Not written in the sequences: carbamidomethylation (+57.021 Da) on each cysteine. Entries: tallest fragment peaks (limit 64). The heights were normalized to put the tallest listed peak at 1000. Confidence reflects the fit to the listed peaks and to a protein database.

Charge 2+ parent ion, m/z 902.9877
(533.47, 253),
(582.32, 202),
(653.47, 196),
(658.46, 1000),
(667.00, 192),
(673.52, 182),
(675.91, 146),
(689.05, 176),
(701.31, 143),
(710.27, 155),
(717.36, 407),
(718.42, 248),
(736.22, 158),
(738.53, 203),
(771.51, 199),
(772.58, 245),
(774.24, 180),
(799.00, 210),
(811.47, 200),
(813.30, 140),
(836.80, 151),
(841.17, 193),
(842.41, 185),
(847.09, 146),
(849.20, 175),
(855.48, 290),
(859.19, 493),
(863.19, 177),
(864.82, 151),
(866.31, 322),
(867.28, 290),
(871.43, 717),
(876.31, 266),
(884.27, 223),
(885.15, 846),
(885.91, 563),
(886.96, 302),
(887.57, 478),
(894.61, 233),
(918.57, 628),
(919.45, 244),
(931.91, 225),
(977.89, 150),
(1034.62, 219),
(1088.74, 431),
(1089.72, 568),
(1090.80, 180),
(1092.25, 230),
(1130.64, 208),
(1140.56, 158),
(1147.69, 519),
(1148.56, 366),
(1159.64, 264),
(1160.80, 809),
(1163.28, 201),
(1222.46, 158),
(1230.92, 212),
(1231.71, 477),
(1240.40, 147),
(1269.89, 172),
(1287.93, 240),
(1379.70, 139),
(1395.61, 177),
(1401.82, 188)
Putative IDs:
  WAM[Oxidation]LGAAGIFIPEALTK	0.98
Mods: oxidation on M3
Monoisotopic mass: 1803.9593 Da
Mass error: +0.8 ppm
Intensity explained: 30%
Bonds covered: 7 of 16
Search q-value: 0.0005
Measured neutral mass: 1803.961 Da
Fragment matches:
(533.47, 253) "n/a",
(582.32, 202) "n/a",
(653.47, 196) "n/a",
(658.46, 1000) "y6",
(667.00, 192) "n/a",
(673.52, 182) "n/a",
(675.91, 146) "n/a",
(689.05, 176) "n/a",
(701.31, 143) "n/a",
(710.27, 155) "n/a",
(717.36, 407) "b7",
(718.42, 248) "b7 iso1",
(736.22, 158) "n/a",
(738.53, 203) "n/a",
(771.51, 199) "y7",
(772.58, 245) "n/a",
(774.24, 180) "n/a",
(799.00, 210) "n/a",
(811.47, 200) "n/a",
(813.30, 140) "n/a",
(836.80, 151) "n/a",
(841.17, 193) "n/a",
(842.41, 185) "n/a",
(847.09, 146) "n/a",
(849.20, 175) "n/a",
(855.48, 290) "n/a",
(859.19, 493) "n/a",
(863.19, 177) "n/a",
(864.82, 151) "n/a",
(866.31, 322) "n/a",
(867.28, 290) "n/a",
(871.43, 717) "n/a",
(876.31, 266) "n/a",
(884.27, 223) "n/a",
(885.15, 846) "n/a",
(885.91, 563) "n/a",
(886.96, 302) "n/a",
(887.57, 478) "b9",
(894.61, 233) "n/a",
(918.57, 628) "y8",
(919.45, 244) "y8 iso1",
(931.91, 225) "n/a",
(977.89, 150) "n/a",
(1034.62, 219) "b10",
(1088.74, 431) "y10",
(1089.72, 568) "n/a",
(1090.80, 180) "n/a",
(1092.25, 230) "n/a",
(1130.64, 208) "n/a",
(1140.56, 158) "n/a",
(1147.69, 519) "b11",
(1148.56, 366) "b11 iso1",
(1159.64, 264) "y11",
(1160.80, 809) "n/a",
(1163.28, 201) "n/a",
(1222.46, 158) "n/a",
(1230.92, 212) "y12",
(1231.71, 477) "n/a",
(1240.40, 147) "n/a",
(1269.89, 172) "n/a",
(1287.93, 240) "y13",
(1379.70, 139) "n/a",
(1395.61, 177) "n/a",
(1401.82, 188) "n/a"

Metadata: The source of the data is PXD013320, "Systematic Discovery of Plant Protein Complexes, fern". The biological source of the sample is Ceratopteris richardii. Proteolytic enzyme: trypsin. Instrument = Orbitrap Fusion. Fragment masses are of low resolution, good to about 0.5 m/z.